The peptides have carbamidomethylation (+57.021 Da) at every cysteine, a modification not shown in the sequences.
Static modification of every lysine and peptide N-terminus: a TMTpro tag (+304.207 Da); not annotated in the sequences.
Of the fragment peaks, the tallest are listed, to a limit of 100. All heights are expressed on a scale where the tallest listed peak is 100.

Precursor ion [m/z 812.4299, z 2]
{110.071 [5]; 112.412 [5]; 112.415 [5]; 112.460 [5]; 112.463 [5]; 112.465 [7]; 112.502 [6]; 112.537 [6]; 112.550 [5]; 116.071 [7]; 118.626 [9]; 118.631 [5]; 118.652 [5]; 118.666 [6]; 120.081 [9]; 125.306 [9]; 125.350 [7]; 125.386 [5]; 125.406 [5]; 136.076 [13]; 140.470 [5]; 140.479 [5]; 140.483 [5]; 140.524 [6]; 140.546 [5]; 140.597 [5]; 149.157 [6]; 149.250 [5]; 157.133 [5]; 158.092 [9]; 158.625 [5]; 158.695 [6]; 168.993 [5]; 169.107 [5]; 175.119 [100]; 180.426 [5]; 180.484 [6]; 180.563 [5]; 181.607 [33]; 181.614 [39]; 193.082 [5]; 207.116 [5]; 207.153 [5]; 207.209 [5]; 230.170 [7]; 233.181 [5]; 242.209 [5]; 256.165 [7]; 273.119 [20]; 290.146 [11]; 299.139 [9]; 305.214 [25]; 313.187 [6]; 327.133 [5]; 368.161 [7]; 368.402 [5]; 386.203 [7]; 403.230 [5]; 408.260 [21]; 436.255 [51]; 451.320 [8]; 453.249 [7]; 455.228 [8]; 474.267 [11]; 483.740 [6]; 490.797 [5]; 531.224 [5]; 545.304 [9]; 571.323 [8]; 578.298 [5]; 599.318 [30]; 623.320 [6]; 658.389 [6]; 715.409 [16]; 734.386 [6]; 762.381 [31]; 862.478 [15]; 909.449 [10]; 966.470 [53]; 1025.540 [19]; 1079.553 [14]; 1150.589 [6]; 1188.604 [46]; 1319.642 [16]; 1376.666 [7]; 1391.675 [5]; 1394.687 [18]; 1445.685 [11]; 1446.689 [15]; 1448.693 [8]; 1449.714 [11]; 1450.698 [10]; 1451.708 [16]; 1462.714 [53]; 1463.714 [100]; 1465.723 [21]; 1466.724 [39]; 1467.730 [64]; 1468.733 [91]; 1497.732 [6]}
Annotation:
120.081 F immonium
136.076 Y immonium
158.092 y1-NH3+
175.119 y1+
256.165 internal IAA
273.119 y2-NH3+
290.146 y2+
305.214 cleaved tag
313.187 internal GIAA
368.161 internal YFG
386.203 y3-NH3+
403.230 y3+
408.260 a1+
436.255 b1+
474.267 y4+
531.224 internal YYFG
545.304 y5+
571.323 a2+
599.318 b2+
658.389 y6+
715.409 y7+
734.386 a3+
762.381 b3+
862.478 y8+
909.449 b4+
966.470 b5+
1025.540 y9+
1079.553 b6+
1150.589 b7+
1188.604 y10+
Match: MYYFGIAALDR [almost certain]
Modified residues: only the fixed ones | Molecular formula: C70[13C]7H115N15[15N]2O19S | Calculated mass: 1622.8451 Da | Precursor mass error: +0.1 ppm | Explained intensity: 40% | Bond coverage: 10 of 10 | Species: Homo sapiens | Precursor neutral mass: 1622.845 Da

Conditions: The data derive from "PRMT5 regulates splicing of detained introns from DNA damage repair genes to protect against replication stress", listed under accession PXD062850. The biological material was derived from Homo sapiens. The study asks why Merkel cell carcinoma cells are sensitive to PRMT5 inhibition. Cells were treated with a PRMT5 inhibitor for 4, 8 or 12 days and profiled by multiplexed TMT proteomics, alongside CRISPR screening and transcriptome analysis of detained intron splicing. Sample conditions: material: Merkel cell carcinoma cells. Digestion enzyme: trypsin. Instrument: Orbitrap Eclipse; fragmentation: HCD.